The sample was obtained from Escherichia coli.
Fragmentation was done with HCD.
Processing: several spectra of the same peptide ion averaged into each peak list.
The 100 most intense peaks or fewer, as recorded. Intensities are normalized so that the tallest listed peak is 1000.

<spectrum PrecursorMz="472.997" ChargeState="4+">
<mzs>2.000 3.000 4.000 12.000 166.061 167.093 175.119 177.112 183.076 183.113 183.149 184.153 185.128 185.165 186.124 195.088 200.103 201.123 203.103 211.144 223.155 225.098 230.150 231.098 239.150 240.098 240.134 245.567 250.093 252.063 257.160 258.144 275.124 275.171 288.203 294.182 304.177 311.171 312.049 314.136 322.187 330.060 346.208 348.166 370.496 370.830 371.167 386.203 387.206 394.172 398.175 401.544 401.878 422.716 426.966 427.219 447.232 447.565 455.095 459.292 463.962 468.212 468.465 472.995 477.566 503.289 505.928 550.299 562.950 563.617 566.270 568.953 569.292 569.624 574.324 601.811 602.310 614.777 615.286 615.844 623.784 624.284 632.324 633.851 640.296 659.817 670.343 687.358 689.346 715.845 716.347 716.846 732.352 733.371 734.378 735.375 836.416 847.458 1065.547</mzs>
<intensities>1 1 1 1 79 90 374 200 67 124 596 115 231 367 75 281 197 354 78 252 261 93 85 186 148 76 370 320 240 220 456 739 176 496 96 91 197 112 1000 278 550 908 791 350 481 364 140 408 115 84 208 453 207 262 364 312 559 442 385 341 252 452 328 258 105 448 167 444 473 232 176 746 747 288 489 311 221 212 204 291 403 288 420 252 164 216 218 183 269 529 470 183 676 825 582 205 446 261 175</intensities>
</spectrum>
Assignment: AIHLDHHTKFDDIAQK
ID confidence: almost certain
Competing matches: nothing close
Formula: C84H129N25O25; Calculated mass: 1887.9591 Da; Share of listed intensity explained: 40%; Bonds covered: 11 of 15; Protein: D-tagatose-1,6-bisphosphate aldolase subunit GatY (gatY, P0C8J6); Organism: Escherichia coli; Residues the ladder does not order: A1-I2, L4-D5, T8-K9, Q15-K16
Assigned peaks:
| m/z | ion |
|---|---|
| 346.21 | y3 |
| 569.29 | y14^3+ 13C |
| 568.95 | y14^3+ |
| 258.14 | y2-NH3 |
| 447.23 | y11^3+ |
| 322.19 | b3 |
| 715.85 | b12^2+ |
| 275.17 | y2 |
| 574.32 | y5 |
| 716.35 | b12^2+ 13C |
| 257.16 | y2-H2O |
| 401.54 | y10^3+ |
| 836.42 | y7 |
| 550.30 | b5 |
| 447.57 | y11^3+ 13C |
| 426.97 | y14^4+ |
| 459.29 | y4 |
| 427.22 | y14^4+ 13C |
| 601.81 | y10^2+ |
| 569.62 | y14^3+ 13C2 |
| 689.35 | y6 |
| 473.00 | precursor^4+ |
| 185.13 | b2 |
| 602.31 | y10^2+ 13C |
| 670.34 | y11^2+ |
| 401.88 | y10^3+ 13C |
| 304.18 | b3-H2O |
| 716.85 | b12^2+ 13C2 |
| 687.36 | b6 |
| 1065.55 | y9 |
| 477.57 | b12^3+ |
| 230.15 | y4^2+ |